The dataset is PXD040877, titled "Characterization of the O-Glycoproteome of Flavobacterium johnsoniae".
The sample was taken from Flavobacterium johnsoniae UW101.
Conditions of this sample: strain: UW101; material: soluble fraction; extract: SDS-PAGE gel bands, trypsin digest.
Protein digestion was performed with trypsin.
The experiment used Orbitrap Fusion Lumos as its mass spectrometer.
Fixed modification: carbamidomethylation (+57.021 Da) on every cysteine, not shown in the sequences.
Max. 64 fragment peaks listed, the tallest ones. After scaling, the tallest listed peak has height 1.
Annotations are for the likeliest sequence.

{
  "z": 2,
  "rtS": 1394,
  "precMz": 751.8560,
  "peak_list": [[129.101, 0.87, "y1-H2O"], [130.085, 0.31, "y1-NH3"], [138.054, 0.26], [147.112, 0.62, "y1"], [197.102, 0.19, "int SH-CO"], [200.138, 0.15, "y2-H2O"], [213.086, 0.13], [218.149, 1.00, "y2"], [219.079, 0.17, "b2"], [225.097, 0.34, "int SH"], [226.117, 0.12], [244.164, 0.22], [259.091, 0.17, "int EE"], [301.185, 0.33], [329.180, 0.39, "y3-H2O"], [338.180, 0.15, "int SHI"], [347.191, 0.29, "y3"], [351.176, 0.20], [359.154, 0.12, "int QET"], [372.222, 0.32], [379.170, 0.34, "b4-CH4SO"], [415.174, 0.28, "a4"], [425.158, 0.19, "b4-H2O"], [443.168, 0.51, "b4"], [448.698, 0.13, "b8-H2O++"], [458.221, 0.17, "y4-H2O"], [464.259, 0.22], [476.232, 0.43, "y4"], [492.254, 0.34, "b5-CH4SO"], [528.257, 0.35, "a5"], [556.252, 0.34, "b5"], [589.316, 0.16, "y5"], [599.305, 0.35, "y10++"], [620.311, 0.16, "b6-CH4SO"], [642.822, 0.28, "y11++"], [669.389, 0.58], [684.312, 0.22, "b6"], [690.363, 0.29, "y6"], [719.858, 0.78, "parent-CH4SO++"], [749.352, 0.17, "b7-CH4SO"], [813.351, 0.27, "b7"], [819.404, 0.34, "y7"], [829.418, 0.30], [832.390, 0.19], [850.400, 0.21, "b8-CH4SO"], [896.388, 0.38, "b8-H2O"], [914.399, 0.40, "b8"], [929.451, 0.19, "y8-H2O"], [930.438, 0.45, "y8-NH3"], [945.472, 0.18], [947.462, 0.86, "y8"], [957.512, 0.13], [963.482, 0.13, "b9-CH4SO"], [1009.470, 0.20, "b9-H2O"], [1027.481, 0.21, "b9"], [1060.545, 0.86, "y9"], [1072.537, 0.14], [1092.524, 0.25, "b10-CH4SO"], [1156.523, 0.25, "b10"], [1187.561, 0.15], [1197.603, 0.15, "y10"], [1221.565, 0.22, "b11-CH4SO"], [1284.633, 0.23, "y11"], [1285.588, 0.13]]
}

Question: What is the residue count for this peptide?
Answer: Number of residues: 13.

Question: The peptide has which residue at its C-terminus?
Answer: Lysine (K).

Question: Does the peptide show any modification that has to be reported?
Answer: Yes; oxidation on M2.

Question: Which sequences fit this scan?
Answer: AM(+15.99)SHIQETIEEAK, 0.99

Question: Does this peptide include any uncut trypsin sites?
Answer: No missed cleavages.

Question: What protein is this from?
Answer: Ribonuclease Y (rny, A5FNQ7), residues 170 to 182.

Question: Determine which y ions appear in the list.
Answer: y1, y2, y3, y4, y5, y6, y7, y8, y9, y10 and y11.